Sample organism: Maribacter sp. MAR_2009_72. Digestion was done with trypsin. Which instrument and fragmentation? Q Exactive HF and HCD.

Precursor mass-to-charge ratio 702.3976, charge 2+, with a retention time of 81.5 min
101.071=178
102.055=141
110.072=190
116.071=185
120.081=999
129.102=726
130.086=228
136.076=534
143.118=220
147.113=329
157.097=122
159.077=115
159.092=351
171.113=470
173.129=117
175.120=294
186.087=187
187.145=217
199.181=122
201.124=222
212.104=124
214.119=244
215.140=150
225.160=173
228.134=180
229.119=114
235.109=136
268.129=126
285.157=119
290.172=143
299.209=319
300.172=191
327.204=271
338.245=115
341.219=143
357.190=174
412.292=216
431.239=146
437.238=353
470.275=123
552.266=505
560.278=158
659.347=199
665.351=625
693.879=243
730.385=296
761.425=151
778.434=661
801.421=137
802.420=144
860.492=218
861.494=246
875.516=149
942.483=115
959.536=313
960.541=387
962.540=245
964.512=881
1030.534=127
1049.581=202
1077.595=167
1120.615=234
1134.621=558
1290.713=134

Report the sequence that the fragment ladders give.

Precursor m/z = 702.3976, charge = 2+, neutral mass = 1402.781 Da.

y ions: C-terminus first, starting mass water plus a proton (19.018):
y1 147.113: +128.095 = K
y2 290.172: +143.059 = E(+14.02)
y3 437.238: +147.066 = F
y4 552.266: +115.028 = D
y5 665.351: +113.085 = L/I
y6 778.434: +113.083 = L/I
y7 964.512: +186.078 = W
y8 1077.595: +113.083 = L/I
y9 1134.621: +57.026 = G
y 1290.713: +156.092 = possibly R, or G + V
From the end of the y ladder to the whole peptide (MH+): 113.07 = L/I

We read the b series from the N-terminus, starting from a proton (1.007):
b2 171.113: +170.106 = possibly A + V, or G + L/I
b 327.204: +156.091 = possibly R, or G + V

From b 171.113, y 1290.713 and the neutral mass: 57.03 = G
From b 171.113, y 1134.621 and the neutral mass: 99.06 = V

The match is the peptide LGVGLWLLDFE(me)K. Its calculated mass is 1402.786 Da. The steps do not tell L from I, so the letters chosen there are not shown by the ladders.

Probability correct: 90%
Fragment ions: 120.081 is imm(F), 129.102 is y1-H2O, 130.086 is y1-NH3, 143.118 is a2, 147.113 is y1, 157.097 is internal-GV, 159.092 is imm(W), 171.113 is b2, 201.124 is internal-LD-CO, 214.119 is internal-GVG, 229.119 is internal-LD, 290.172 is y2, 299.209 is a4, 300.172 is internal-LW, 327.204 is b4, 357.190 is internal-GLW, 437.238 is y3, 470.275 is internal-GLWL, 552.266 is y4, 665.351 is y5, 693.879 is precursor-NH3(2+), 778.434 is y6, 964.512 is y7, 1077.595 is y8, 1134.621 is y9, 1290.713 is y11